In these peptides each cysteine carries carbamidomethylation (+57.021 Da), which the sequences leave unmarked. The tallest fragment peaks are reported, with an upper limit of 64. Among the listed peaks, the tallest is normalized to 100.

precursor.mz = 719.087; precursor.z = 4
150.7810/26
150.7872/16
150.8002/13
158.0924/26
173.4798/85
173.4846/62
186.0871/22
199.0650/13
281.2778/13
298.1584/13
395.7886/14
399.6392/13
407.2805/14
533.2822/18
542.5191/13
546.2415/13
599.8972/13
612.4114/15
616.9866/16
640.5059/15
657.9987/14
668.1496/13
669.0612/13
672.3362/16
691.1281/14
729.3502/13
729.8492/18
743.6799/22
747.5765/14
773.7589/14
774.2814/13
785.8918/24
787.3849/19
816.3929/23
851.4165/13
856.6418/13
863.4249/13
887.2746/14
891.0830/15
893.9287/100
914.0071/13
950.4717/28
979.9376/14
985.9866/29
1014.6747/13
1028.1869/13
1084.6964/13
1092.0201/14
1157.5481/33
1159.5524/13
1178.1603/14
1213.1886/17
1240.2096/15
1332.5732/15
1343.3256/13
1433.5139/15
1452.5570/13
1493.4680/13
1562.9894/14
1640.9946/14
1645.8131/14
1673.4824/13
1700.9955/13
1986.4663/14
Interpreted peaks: 533.28 (y4), 1157.55 (y9), 729.35 (y12++), 785.89 (y13++), 893.93 (y15++), 950.47 (y16++), 985.99 (y17++), 186.09 (b2), 158.09 (a2), 729.85 (y12++ M+1)
Proposed peptides:
  NAQDSICNAISEIDGKPFHQDAWTR | probable
PTMs: only the fixed ones | Matched intensity: 26% | Bond coverage: 8 of 24 | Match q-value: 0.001 | Source protein: coproporphyrinogen oxidase (Cpx1, Q9S7V1) | Protein positions: 69-93 | Protein's organism: Chlamydomonas reinhardtii | Neutral mass: 2872.319 Da

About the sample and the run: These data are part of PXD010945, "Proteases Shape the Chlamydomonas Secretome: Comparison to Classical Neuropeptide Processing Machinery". Biological source: Chlamydomonas reinhardtii. The peptides result from digestion with trypsin. The mass spectrometer used was Orbitrap Fusion, with HCD as the fragmentation method.